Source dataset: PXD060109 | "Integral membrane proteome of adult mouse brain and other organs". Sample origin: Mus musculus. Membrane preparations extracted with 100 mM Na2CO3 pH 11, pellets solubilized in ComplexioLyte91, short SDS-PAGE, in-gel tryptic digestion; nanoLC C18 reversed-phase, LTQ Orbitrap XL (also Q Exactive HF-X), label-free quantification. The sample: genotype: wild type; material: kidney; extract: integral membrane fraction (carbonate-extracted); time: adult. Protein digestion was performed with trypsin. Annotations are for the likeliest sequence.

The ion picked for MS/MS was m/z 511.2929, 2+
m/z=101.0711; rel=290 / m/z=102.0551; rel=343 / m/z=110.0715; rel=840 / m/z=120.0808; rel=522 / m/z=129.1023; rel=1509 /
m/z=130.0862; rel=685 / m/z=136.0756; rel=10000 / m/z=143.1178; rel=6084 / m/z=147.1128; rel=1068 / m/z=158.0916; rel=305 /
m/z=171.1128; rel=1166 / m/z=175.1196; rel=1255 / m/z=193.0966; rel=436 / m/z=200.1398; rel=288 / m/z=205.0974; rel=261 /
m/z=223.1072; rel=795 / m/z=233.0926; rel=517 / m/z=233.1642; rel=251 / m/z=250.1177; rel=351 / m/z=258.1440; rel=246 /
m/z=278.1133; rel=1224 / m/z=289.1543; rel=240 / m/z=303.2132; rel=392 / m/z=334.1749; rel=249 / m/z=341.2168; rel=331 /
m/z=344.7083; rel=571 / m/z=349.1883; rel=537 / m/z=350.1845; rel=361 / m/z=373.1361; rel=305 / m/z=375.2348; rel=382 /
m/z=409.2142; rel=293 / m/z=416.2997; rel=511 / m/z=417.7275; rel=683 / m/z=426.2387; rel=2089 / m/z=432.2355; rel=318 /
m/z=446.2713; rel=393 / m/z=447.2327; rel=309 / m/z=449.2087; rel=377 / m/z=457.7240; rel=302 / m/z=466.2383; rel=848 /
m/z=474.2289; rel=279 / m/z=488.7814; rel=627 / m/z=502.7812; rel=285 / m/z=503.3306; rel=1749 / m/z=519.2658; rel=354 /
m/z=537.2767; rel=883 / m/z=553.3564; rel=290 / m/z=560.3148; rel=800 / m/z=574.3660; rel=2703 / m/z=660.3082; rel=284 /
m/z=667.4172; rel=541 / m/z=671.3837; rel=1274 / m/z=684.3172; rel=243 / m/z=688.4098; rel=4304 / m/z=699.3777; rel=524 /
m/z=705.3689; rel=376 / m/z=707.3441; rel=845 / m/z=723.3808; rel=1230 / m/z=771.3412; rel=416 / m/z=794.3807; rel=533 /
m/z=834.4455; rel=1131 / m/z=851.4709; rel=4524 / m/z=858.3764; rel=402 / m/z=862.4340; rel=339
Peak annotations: immonium Y (136.08), a2 (143.12), y7 (851.47), y6 (688.41), y5 (574.37), y7^2+ (426.24), y4 (503.33), y1-H2O (129.10), y6-NH3 (671.38), int YN (278.11), b2 (171.11), y7-NH3 (834.45), y1 (147.11), y1-NH3 (130.09), y7-NH3^2+ (417.73), y6^2+ (344.71), y3 (416.30), y2 (303.21), int YN-CO (250.12), parent-NH3^2+ (502.78), b3 (334.17)
Best candidate: GIYNASLRK - 99%
Modifications: none
Calculated monoisotopic mass: 1020.5716 Da
Precursor mass error: -0.4 ppm
Bond coverage: 7 of 8
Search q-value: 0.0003
Observed mass: 1020.571 Da
Residues whose order the peaks leave open: G1-I2